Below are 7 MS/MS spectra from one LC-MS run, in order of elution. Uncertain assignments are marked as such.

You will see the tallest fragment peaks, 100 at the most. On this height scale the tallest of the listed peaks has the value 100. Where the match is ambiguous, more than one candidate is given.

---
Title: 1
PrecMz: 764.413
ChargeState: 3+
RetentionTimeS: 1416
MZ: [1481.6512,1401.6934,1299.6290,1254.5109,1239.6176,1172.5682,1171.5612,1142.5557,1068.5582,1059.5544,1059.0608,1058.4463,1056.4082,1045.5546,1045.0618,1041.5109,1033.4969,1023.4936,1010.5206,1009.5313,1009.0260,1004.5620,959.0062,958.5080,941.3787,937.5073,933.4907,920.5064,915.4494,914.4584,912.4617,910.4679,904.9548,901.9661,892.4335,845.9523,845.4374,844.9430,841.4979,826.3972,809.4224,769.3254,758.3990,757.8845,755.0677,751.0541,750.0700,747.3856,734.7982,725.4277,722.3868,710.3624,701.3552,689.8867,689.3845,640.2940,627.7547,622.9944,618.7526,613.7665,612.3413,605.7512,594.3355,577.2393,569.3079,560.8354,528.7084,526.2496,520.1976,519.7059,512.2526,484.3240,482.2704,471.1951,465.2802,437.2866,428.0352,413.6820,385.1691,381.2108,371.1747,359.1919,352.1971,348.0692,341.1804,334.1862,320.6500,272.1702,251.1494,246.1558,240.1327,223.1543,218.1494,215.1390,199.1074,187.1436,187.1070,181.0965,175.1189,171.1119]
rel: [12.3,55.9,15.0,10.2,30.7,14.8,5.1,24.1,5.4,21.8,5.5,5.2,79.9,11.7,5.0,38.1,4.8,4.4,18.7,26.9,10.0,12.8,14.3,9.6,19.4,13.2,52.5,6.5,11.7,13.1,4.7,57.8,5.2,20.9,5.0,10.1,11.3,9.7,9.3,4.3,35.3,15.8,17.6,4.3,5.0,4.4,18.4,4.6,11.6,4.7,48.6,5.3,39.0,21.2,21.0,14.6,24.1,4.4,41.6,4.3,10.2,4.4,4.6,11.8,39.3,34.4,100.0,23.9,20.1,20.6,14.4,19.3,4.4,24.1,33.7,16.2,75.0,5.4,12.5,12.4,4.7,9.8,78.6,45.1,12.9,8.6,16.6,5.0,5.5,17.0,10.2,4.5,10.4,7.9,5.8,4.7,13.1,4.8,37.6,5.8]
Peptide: GSITINGRDQEVYFARPVLR [90%]
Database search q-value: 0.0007
Organism: Caulobacter vibrioides
Annotation: 910.4679 is y15^2+; 175.1189 is y1; 560.8354 is y9^2+; 689.8867 is y11^2+ isotope; 689.3845 is y11^2+; 901.9661 is y15-NH3^2+; 484.3240 is y4; 758.3990 is p-H2O^3+; 959.0062 is y16-NH3^2+ isotope; 914.4584 is b9; 341.1804 is b4-H2O; 1004.5620 is y8-NH3; 845.4374 is y14-NH3^2+ isotope; 240.1327 is b3-H2O; 1009.0260 is y17-NH3^2+; 359.1919 is b4; 844.9430 is y14-NH3^2+; 958.5080 is y16-NH3^2+; 841.4979 is y7-NH3; 1059.0608 is b19^2+; 1171.5612 is b11; 826.3972 is b15^2+

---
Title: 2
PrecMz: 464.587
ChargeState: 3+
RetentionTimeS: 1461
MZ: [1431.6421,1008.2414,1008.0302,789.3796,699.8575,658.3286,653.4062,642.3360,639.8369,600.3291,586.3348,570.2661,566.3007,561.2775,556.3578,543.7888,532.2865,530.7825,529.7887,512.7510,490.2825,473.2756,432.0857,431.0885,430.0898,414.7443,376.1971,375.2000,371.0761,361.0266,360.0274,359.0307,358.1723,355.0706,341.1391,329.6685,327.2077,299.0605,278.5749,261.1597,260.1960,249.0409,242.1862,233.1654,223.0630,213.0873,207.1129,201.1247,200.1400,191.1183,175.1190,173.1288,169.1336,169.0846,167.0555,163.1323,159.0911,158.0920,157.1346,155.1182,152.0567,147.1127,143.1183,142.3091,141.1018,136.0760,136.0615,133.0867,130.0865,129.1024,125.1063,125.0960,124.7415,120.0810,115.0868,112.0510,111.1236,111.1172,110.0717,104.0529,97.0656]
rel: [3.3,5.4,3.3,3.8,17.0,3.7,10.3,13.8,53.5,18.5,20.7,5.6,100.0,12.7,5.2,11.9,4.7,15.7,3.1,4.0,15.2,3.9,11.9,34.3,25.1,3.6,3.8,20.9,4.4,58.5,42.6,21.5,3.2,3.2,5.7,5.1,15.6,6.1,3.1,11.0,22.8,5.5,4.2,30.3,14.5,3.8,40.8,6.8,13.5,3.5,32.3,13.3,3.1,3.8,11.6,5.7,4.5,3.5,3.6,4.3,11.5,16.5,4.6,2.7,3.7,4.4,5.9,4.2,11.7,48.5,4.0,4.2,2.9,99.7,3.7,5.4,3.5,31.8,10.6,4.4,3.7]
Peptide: IFAGERLDAIMR [90%]
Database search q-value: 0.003
Organism: Caulobacter vibrioides
Annotation: 566.3007 is y10^2+; 120.0810 is F immonium; 639.8369 is y11^2+; 175.1190 is y1; 233.1654 is a2; 530.7825 is y9^2+; 490.2825 is y4; 261.1597 is b2; 104.0529 is M immonium; 158.0920 is y1-NH3

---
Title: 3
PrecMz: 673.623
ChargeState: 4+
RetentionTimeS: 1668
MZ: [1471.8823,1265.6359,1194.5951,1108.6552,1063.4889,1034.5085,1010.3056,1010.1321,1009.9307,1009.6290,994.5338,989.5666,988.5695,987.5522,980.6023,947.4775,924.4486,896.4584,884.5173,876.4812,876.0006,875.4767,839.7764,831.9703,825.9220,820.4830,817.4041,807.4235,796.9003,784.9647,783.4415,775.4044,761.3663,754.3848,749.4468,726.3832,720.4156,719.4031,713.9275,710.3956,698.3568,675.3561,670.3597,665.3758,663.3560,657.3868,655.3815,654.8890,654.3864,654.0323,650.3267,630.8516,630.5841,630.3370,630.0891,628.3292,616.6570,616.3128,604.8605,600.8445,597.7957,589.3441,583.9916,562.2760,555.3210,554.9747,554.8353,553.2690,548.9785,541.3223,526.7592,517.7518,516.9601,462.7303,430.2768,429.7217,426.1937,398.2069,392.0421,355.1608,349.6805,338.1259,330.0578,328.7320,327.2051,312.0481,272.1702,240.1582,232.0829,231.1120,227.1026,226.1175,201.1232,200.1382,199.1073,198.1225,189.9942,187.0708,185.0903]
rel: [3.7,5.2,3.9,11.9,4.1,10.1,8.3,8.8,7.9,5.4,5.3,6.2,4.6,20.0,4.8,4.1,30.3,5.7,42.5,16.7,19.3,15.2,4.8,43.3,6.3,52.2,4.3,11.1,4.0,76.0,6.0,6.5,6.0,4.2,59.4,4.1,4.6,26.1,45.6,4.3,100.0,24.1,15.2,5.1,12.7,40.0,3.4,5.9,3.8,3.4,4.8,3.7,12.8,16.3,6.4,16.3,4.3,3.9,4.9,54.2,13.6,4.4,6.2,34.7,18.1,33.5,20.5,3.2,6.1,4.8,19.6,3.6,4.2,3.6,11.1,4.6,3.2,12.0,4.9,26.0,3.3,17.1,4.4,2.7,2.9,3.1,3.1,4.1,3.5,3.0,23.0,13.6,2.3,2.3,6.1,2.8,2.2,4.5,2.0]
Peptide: DALRGGQPEQAAAILGRPFAIEGVVR [99%]
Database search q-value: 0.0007
Organism: Caulobacter vibrioides
Annotation: 698.3568 is b7; 784.9647 is y15^2+; 749.4468 is y14^2+; 600.8445 is y11^2+; 820.4830 is y16^2+; 713.9275 is y13^2+; 884.5173 is y17^2+; 657.3868 is y12^2+; 562.2760 is b11^2+; 924.4486 is b9; 355.1608 is int QPE; 227.1026 is int PE; 987.5522 is y9; 526.7592 is b10^2+; 876.0006 is y17-NH3^2+; 670.3597 is a7; 226.1175 is int QP; 597.7957 is b12^2+; 398.2069 is b8^2+; 430.2768 is y4; 1034.5085 is b10-H2O; 199.1073 is int PE-CO; 896.4584 is a9; 665.3758 is y19^3+; 187.0708 is b2; 654.3864 is y6-H2O; 517.7518 is b10-H2O^2+; 462.7303 is b9^2+; 655.3815 is y6-NH3; 349.6805 is b7^2+; 426.1937 is int PEQA; 553.2690 is b6-NH3; 198.1225 is int QP-CO

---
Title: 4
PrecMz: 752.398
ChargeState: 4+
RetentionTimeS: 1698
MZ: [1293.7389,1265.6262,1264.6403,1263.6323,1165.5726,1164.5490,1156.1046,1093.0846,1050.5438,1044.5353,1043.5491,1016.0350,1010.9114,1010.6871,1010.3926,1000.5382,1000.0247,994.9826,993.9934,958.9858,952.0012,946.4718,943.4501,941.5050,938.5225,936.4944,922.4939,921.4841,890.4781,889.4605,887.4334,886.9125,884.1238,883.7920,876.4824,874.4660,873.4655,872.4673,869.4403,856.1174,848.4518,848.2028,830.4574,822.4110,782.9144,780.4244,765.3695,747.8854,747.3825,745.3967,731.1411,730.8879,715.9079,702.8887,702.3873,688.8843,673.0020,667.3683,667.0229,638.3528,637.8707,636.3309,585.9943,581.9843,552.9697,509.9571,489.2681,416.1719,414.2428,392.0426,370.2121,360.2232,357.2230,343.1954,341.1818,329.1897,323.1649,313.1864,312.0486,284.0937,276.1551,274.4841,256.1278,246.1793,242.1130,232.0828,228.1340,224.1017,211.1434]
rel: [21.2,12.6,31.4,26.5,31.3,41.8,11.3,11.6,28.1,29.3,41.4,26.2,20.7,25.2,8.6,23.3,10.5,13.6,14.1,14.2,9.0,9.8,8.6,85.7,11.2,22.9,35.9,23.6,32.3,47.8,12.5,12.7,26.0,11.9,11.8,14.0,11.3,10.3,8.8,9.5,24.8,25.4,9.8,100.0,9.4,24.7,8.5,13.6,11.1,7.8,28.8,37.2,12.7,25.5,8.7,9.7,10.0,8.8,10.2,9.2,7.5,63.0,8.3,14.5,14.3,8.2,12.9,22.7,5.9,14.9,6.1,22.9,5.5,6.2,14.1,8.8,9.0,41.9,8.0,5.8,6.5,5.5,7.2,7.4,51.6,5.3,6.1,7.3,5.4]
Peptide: SPGVTVRPIITLGGEHEVNEVWFENVK [99%]
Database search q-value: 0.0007
Organism: Caulobacter vibrioides
Annotation: 822.4110 is y6; 941.5050 is y25^3+; 636.3309 is y5; 242.1130 is b3; 889.4605 is y23^3+; 313.1864 is a4; 1164.5490 is y9; 1043.5491 is b20^2+; 922.4939 is y24^3+; 1264.6403 is y10 isotope; 1050.5438 is y8; 1263.6323 is y10; 921.4841 is y7; 360.2232 is y3; 581.9843 is b17^3+; 341.1818 is b4; 993.9934 is y17^2+; 747.8854 is p-H2O^4+; 489.2681 is y4; 886.9125 is y15^2+; 1093.0846 is b21^2+; 872.4673 is b17^2+; 323.1649 is b4-H2O; 943.4501 is y16^2+; 765.3695 is y12^2+; 637.8707 is b13-NH3^2+; 246.1793 is y2; 224.1017 is b3-H2O; 343.1954 is y3-NH3; 228.1340 is int LGG; 357.2230 is int TVR; 211.1434 is int PI

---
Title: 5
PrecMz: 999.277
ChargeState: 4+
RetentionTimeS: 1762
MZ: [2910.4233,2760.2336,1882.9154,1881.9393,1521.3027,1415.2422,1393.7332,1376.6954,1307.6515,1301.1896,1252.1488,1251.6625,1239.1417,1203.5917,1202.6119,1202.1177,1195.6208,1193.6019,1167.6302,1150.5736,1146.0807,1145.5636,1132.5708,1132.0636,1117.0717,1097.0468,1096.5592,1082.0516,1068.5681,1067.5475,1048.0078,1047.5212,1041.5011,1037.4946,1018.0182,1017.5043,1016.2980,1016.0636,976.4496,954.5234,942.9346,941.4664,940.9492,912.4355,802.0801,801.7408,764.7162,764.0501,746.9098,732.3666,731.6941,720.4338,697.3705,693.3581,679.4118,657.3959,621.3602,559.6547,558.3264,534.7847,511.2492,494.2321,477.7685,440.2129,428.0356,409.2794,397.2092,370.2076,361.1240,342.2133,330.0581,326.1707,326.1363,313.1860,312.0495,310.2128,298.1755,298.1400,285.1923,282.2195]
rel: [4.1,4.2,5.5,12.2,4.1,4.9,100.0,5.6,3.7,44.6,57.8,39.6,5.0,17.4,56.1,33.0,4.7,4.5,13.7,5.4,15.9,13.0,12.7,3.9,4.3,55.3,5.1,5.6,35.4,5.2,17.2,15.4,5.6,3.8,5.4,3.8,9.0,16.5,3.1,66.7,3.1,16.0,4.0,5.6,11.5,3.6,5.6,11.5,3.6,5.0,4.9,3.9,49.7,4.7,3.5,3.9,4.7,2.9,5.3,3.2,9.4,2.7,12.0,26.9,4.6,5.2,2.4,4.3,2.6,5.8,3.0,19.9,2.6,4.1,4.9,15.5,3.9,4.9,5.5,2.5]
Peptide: IGAAGPIVIDNSSHFRMDPDVPLVVPEVNPEAVNSLPK [45%]; or IGAAGPIVIDNSSHFRMDPDVPLVVPEVNPEAVNSIPK [45%]
The I/L forms fit the peaks equally well.
Annotation under the best match: 1393.7332 is y13; 954.5234 is y9; 1202.6119 is b23^2+ isotope; 1097.0468 is b21^2+; 697.3705 is y13^2+; 1301.1896 is b25^2+; 1251.6625 is b24^2+; 1068.5681 is y10; 1202.1177 is b23^2+; 440.2129 is int PEVN; 326.1707 is int VPE; 941.4664 is b18^2+; 310.2128 is int PIV; 1047.5212 is b20^2+; 1167.6302 is y11; 1145.5636 is b22^2+; 1881.9393 is b18; 477.7685 is y9^2+; 764.0501 is b22^3+; 511.2492 is int PEAVN; 342.2133 is a5; 1376.6954 is y13-NH3; 285.1923 is a4; 558.3264 is y5; 409.2794 is int VPLV; 298.1400 is int PEA; 731.6941 is b21^3+; 621.3602 is int PDVPLV; 1195.6208 is b13; 1193.6019 is b23-NH3^2+; 370.2076 is b5; 313.1860 is b4; 298.1755 is int SLP; 657.3959 is y6; 746.9098 is y14^2+; 801.7408 is b23^3+; 679.4118 is b8; 534.7847 is y10^2+; 397.2092 is int PEAV

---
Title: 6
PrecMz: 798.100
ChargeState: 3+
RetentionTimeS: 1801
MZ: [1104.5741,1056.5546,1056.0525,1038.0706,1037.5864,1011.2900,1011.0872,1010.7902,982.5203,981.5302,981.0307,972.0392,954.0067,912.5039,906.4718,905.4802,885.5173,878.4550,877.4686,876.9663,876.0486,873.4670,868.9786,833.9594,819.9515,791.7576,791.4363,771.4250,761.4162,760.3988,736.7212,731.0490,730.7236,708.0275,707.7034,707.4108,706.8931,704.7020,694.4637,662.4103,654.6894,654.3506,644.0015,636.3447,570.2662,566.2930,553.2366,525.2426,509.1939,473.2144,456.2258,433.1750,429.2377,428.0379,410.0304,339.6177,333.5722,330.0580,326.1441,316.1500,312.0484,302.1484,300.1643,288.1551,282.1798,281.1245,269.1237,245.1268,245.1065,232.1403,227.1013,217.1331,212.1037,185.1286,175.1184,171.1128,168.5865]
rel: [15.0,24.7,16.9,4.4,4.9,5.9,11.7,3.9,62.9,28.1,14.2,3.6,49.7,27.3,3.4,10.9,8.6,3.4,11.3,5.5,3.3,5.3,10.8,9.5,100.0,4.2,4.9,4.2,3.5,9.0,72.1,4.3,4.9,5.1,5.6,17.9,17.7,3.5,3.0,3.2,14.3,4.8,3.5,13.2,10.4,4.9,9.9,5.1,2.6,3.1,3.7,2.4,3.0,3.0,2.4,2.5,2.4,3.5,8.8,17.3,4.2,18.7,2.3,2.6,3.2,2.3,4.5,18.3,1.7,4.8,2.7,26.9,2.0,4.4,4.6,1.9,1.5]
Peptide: LAPFGPGNPEPLFALSQVRPER [90%]
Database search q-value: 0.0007
Organism: Caulobacter vibrioides
Annotation: 819.9515 is y14^2+; 736.7212 is y20^3+; 982.5203 is y18^2+; 954.0067 is y17^2+; 1056.5546 is y19^2+ isotope; 302.1484 is int PFG; 706.8931 is y12^2+; 1056.0525 is y19^2+; 1104.5741 is y20^2+; 877.4686 is y15^2+ isotope; 905.4802 is y16^2+; 570.2662 is int PFGPGN; 760.3988 is y21^3+; 326.1441 is int GPGN; 876.9663 is y15^2+; 1037.5864 is y9-H2O; 175.1184 is y1; 269.1237 is int PGN; 185.1286 is b2; 771.4250 is y13^2+; 456.2258 is int PFGPG; 282.1798 is b3; 212.1037 is int GPG

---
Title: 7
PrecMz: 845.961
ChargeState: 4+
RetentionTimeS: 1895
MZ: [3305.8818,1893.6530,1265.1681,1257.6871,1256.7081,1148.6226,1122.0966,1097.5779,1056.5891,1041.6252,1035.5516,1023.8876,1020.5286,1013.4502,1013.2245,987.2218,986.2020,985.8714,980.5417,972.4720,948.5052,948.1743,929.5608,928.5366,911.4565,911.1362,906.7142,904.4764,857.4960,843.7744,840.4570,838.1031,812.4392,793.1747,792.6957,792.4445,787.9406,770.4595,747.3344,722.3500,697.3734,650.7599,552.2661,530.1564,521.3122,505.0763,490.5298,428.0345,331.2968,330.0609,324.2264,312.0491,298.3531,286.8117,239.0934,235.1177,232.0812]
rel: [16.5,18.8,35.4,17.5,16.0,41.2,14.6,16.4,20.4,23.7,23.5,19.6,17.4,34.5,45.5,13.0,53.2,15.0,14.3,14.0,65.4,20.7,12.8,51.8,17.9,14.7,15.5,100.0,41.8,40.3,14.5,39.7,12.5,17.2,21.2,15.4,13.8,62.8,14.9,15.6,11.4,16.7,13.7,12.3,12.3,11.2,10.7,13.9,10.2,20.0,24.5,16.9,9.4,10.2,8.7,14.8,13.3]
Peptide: GSAPLIISLPHTGTDIPPDIESQLASPWLARK [90%]
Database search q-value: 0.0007
Organism: Caulobacter vibrioides
Annotation: 904.4764 is y16^2+; 948.5052 is y26^3+ isotope; 770.4595 is y6; 928.5366 is y8; 857.4960 is y7; 843.7744 is y23^3+; 1265.1681 is y23^2+; 324.2264 is int PLI; 1041.6252 is y9; 948.1743 is y26^3+; 1097.5779 is y20^2+; 1256.7081 is y11; 985.8714 is y27^3+; 552.2661 is int PPDIE; 521.3122 is y9^2+

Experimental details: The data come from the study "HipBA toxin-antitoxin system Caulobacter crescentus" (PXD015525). Organism: Caulobacter vibrioides NA1000. The study examines three hipBA toxin-antitoxin modules in Caulobacter crescentus and their role in antibiotic persistence and phosphorylation of aminoacyl-tRNA synthetases. These runs are an initial phosphoproteome of unstressed wild-type NA1000 in exponential growth, analysed as strong cation exchange fractions enriched for phosphopeptides. Conditions of this sample: strain: NA1000; material: cells; genotype: wild type; time: exponential phase; medium: PYE; extract: SCX fraction, IMAC phosphopeptide enrichment. Enzymatic digestion was performed using trypsin. The fragmentation method was HCD, and the measurements were made on Q Exactive.